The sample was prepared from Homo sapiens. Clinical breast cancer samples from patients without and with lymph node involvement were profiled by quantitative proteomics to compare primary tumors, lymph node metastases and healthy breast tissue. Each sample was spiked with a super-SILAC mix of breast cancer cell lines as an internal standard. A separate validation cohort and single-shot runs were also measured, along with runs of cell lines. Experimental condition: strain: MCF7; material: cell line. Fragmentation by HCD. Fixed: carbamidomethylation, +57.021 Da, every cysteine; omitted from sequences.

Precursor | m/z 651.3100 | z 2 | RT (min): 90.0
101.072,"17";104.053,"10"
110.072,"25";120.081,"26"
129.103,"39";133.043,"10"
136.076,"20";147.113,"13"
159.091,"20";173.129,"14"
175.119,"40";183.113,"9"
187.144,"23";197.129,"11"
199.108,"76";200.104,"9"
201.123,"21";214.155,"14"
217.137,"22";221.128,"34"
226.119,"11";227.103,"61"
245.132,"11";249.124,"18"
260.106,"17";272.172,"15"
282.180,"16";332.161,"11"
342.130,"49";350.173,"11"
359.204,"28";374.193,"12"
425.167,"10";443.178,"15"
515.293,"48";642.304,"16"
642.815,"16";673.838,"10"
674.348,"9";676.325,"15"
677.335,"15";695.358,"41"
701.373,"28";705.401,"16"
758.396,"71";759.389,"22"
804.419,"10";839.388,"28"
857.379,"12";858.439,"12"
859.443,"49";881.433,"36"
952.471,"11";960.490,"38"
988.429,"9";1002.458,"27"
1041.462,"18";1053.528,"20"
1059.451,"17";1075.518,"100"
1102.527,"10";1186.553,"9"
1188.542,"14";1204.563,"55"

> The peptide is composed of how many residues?
Residues: 12.

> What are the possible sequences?
PEDTTGWGVSPR (confidence 99%)

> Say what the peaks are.
159.091 Imm-W
175.119 y1
199.108 a2
227.103 b2
272.172 y2
342.130 b3
359.204 y3
425.167 b4-H2O
443.178 b4
515.293 y5
642.304 p-H2O 2+
701.373 y6
758.396 y7
859.443 y8
960.490 y9
1075.518 y10
1186.553 y11-H2O
1204.563 y11

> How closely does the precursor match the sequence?
The theoretical value, m/z 651.3097, yields a relative error of +0.5 ppm.

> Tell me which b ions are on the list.
b2, b3 and b4.

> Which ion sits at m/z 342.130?
The ion b3 accounts for m/z 342.130: the first 3 residues (PED), charge 1+.

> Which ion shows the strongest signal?
That's y10 at m/z 1075.518, in other words the last 10 residues (DTTGWGVSPR), charge 1+.